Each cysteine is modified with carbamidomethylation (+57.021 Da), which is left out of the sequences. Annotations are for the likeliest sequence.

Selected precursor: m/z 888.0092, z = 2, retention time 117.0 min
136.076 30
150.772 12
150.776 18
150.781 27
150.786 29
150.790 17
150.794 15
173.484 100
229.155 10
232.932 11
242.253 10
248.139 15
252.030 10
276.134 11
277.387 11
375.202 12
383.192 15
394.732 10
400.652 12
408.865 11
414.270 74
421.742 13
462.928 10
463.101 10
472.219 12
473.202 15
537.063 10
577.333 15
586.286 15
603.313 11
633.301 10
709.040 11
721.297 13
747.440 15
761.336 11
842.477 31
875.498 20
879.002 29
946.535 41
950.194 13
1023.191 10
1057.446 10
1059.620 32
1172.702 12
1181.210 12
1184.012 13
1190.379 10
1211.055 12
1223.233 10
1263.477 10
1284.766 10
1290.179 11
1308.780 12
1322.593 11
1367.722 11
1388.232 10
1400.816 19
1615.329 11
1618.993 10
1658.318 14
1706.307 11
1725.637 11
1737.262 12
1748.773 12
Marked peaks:
136.076: imm(Y)
248.139: a2
276.134: b2
375.202: b3
414.270: y4
472.219: b4-H2O
473.202: b4-NH3
577.333: y5
586.286: b5-NH3
603.313: b5
747.440: y7
875.498: y8
879.002: precursor-H2O++
946.535: y9
1059.620: y10
1172.702: y11
1400.816: y13
Sequence: QFVDILLAQGIYPGIK
Confidence in the match: 0.99
Competing matches: nothing close
Modifications: none | Formula: C85H135N19O22 | Monoisotopic mass: 1774.0029 Da | Precursor error: +0.5 ppm | Bonds covered: 9 of 15 | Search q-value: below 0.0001 | Taxon: Chlamydomonas reinhardtii | Neutral mass: 1774.004 Da

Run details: The sample derives from Chlamydomonas reinhardtii. Protease: trypsin. Instrument: Orbitrap Fusion (fragmentation by HCD).